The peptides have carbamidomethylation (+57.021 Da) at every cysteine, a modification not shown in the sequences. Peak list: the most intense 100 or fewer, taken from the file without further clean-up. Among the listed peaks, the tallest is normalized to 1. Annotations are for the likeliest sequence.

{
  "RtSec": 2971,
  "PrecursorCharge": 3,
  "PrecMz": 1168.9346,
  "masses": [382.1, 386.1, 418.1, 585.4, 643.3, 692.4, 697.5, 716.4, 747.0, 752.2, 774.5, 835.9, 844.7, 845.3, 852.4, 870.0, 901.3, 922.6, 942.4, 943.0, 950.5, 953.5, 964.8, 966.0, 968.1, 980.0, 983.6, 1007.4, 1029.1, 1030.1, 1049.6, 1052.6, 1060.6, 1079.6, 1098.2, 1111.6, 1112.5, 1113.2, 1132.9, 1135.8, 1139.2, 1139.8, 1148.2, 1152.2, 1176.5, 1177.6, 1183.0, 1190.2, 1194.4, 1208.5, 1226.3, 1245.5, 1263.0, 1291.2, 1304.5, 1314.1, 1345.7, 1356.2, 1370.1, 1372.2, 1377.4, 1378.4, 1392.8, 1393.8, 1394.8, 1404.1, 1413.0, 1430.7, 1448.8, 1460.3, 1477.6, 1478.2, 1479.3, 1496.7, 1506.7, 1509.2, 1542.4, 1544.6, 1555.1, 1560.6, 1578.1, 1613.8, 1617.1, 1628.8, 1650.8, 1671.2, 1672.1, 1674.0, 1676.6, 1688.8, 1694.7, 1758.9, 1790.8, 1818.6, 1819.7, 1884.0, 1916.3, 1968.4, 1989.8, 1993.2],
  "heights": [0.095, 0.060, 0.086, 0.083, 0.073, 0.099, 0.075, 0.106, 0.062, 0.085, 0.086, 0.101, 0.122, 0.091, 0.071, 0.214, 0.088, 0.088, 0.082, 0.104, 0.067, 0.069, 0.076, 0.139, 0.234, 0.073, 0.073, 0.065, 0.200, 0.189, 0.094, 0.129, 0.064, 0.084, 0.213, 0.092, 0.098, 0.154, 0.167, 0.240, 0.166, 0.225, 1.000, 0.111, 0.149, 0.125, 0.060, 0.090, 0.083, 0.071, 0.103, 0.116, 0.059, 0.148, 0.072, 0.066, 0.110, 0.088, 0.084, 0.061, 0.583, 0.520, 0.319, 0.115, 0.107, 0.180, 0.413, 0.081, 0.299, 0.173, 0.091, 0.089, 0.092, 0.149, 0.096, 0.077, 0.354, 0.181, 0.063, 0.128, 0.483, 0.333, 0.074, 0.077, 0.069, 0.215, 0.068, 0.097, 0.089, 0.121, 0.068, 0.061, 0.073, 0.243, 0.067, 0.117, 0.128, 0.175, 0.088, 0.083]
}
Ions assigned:
y4 386.1
y9 983.6
y13 1392.8
y16++ 844.7
y17 1758.9
y21++ 1029.1
y27++ 1377.4
y28++ 1413.0
y29++ 1477.6
y32++ 1650.8
b7 752.2
b13 1448.8
b14++ 774.5
b20++ 1007.4
b29++ 1496.7
b30++ 1560.6
y8-H2O 852.4
y10-NH3 1079.6
b28-H2O++ or b13-H2O 1430.7
y13 isotope 1393.8
Top candidate: M[Oxidation]GFAEEAPYDAIHVGAAAPVVPQALIDQLKPGGR
Probability correct: 90%
Molecular formula: C157H246N42O47S | Precursor error: -1.5 ppm | Share of listed intensity explained: 22% | Bonds covered: 13 of 33 | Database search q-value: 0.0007 | Protein: Protein-L-isoaspartate(D-aspartate) O-methyltransferase (Pcmt1, P22062) | Species: Rattus norvegicus | Order not fixed by the main ion series: M1-G2, F3-E5, P8-H13, G15-A17, P19-V20, P22-L25, I26-L29, P31-R34

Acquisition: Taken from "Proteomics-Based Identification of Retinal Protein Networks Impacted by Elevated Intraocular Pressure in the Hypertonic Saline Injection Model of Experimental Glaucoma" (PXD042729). The origin of the sample is Rattus norvegicus. The study asks how elevated intraocular pressure changes the retina proteome in a rat model of glaucoma. Ocular hypertension was induced in male retired breeder Brown Norway rats by hypertonic saline injection into an episcleral vein, and retinae were collected three weeks later. These were compared with normotensive control retinae by label-free shotgun proteomics, with selected proteins verified by targeted PRM. Sample details: strain: Brown Norway; material: retina; health: ocular hypertension; treatment: hypertonic saline episcleral vein injection; time: 3 weeks after ocular hypertension. enzyme=trypsin. Measurements were performed with LTQ Orbitrap Velos as the instrument. Fragments were measured at unit resolution, so match them within 0.5 m/z.